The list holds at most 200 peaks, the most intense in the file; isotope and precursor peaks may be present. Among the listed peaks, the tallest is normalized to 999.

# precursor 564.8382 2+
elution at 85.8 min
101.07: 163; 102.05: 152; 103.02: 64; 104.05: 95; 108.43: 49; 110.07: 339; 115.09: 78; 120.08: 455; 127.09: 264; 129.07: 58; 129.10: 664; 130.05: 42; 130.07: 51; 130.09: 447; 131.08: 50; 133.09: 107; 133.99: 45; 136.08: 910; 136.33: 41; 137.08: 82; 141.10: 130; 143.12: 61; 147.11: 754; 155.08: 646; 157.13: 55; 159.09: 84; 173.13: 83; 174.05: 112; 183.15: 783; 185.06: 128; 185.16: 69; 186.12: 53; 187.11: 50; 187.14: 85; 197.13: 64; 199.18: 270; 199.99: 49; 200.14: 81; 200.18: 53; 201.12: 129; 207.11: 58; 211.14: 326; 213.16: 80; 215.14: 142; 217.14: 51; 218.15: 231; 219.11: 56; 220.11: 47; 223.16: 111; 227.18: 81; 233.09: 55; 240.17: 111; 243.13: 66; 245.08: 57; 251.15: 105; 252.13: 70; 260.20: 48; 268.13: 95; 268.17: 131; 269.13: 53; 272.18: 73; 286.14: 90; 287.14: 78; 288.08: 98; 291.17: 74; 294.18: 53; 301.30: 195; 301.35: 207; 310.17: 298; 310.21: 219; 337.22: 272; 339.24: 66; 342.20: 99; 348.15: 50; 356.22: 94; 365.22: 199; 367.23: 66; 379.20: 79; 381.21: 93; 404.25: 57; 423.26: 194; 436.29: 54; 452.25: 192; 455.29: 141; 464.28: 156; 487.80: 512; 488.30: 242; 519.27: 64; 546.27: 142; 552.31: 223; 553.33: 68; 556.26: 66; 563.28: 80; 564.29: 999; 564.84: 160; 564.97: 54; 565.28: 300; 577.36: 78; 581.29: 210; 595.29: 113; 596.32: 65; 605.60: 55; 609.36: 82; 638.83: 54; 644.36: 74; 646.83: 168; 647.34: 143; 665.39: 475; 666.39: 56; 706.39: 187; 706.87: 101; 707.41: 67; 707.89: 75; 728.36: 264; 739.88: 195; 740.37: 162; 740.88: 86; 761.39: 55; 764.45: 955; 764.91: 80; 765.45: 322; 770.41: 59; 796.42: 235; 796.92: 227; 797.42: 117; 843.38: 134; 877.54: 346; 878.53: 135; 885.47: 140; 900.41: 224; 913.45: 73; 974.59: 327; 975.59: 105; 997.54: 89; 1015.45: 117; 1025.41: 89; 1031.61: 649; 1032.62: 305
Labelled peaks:
* 102.05 = immonium E
* 127.09 = a2
* 129.10 = y1-18
* 130.09 = y1-17
* 136.08 = immonium Y
* 137.08 = immonium Y 13C
* 147.11 = y1
* 155.08 = b2
* 252.13 = b3
* 268.17 = internal-GPI
* 310.17 = y2
* 310.21 = internal-PIV
* 337.22 = a4
* 342.20 = internal-VIE
* 356.22 = internal-IEL
* 365.22 = b4
* 367.23 = internal-GPIV
* 423.26 = y3
* 436.29 = a5
* 455.29 = internal-IVIE
* 464.28 = b5
* 487.80 = y8^2
* 488.30 = y8^2 13C
* 552.31 = y4
* 564.84 = precursor^2
* 577.36 = b6
* 665.39 = y5
* 666.39 = y5 13C
* 764.45 = y6
* 765.45 = y6 13C
* 877.54 = y7
* 878.53 = y7 13C
* 974.59 = y8
* 1031.61 = y9
* 1032.62 = y9 13C
ID: PGPIVIELYK
Match confidence: high
Other candidates: none
Theoretical neutral mass: 1127.6590 Da
Precursor mass error: +2.5 ppm
Explained intensity: 46%
Bonds covered: 9 of 9
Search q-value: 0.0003
Protein match: Axin interactor, dorsalization-associated protein (Aida, Q8C4Q6)
Residues: 267-276
Organism: Mus musculus
Stretches of unproven order: none

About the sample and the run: The origin of the sample is Mus musculus. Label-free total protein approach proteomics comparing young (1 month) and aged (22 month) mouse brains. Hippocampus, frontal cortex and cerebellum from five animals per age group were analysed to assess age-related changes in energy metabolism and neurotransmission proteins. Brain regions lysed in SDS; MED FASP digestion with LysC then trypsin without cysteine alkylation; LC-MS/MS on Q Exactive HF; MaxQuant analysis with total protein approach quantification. Sample conditions: strain: C57BL/10J; extract: SDS lysate, MED FASP LysC and trypsin digest. Digest: trypsin. Spectra were acquired by HCD fragmentation; the instrument was Q Exactive HF.